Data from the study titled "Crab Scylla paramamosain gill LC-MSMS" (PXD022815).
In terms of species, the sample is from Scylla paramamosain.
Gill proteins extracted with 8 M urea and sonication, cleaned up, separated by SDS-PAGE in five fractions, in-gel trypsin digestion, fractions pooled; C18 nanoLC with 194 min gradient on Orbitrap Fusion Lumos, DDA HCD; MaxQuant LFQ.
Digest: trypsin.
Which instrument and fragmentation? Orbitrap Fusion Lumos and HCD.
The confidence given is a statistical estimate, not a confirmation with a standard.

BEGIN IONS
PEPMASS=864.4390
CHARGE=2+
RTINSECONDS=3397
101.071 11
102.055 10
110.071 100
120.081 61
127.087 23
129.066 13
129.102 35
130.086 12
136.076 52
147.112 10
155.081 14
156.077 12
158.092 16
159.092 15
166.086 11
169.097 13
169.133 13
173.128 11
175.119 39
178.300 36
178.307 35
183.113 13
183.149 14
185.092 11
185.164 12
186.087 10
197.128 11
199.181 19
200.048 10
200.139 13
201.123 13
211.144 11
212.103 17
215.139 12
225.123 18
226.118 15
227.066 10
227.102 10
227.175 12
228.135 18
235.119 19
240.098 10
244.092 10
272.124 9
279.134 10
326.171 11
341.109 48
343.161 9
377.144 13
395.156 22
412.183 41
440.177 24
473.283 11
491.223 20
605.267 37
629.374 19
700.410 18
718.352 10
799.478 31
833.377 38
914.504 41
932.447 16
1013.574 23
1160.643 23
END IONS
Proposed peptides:
1. [Gln->pyro-Glu]-QDNVQFVDVAGVAQVR: 0.99
Modified residues: cyclisation to pyroglutamate on the N-terminus | Monoisotopic mass: 1726.8638 Da | Error: -0.2 ppm | Matched intensity: 34% | Bonds covered: 11 of 15 | Protein match: Tyrosinase copper-binding domain-containing protein (O3P69_015072, A0AAW0T4A0) | Location: 295-310 | Organism: Scylla paramamosain | Observed mass: 1726.863 Da
Fragment annotation: 175.119 y1 +R, 473.283 y4 +AQV, 629.374 y6 +GV, 700.410 y7 +A, 799.478 y8 +V, 914.504 y9 +D, 1013.574 y10 +V, 1160.643 y11 +F, 227.066 b2 +[Gln->pyro-Glu]-QD, 341.109 b3 +N, 440.177 b4 +V, 158.092 y1-17, 412.183 a4, 228.135 internal VAG, 343.161 internal DVAG, 101.071 Imm-Q, 120.081 Imm-F